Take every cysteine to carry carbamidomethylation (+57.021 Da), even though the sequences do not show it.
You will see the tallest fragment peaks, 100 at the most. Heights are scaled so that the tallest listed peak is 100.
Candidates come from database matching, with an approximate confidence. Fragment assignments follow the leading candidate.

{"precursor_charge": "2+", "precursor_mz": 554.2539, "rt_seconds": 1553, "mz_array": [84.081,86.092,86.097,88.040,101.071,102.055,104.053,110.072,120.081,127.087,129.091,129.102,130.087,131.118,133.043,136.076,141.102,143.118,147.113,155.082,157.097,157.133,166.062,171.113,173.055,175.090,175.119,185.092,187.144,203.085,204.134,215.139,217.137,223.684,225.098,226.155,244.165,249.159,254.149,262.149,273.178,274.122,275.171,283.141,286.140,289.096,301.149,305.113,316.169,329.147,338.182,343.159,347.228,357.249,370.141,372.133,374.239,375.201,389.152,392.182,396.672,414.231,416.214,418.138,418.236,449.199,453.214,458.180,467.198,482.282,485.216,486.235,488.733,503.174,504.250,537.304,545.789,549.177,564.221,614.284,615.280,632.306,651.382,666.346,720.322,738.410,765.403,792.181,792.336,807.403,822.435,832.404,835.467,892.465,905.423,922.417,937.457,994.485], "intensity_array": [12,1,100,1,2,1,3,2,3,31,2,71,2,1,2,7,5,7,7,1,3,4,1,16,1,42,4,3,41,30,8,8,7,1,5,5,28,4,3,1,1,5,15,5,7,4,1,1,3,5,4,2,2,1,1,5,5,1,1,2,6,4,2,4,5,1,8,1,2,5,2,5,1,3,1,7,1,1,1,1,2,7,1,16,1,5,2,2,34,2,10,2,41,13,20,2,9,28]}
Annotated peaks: 86.10 = L/I immonium, 129.10 = y1-18, 175.09 = a2, 792.34 = y6, 203.09 = b2, 244.17 = y2, 905.42 = y7, 84.08 = K-17 immonium, 453.21 = y7^2, 147.11 = y1, 632.31 = y5, 396.67 = y6^2, 486.24 = y4-18, 226.16 = y2-18, 418.14 = int(CQT[+27.9949]), 104.05 = M immonium, 316.17 = b3, 133.04 = C(cam) immonium, 615.28 = y5-17, 101.07 = Q immonium, 130.09 = y1-17, 549.18 = int(CQT[+27.9949]M), 504.25 = y4
Interpretation: AMICQT[+27.9949]MPK
Certainty: 0.90
Mods: formylation on T6 | Chemical formula: C45H78N12O14S3 | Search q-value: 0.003 | From protein: Uncharacterized protein (PSYICH_LOCUS2983, A0A9P0CMK9) | Protein positions: 179-187 | Protein's organism: Psylliodes chrysocephalus | Precursor neutral mass: 1106.493 Da

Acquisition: Sample origin: Psylliodes chrysocephalus. The sample: material: whole body, adult females (pool of 4). Proteolytic enzyme: trypsin. Fragment spectra were generated by HCD and measured on Q Exactive.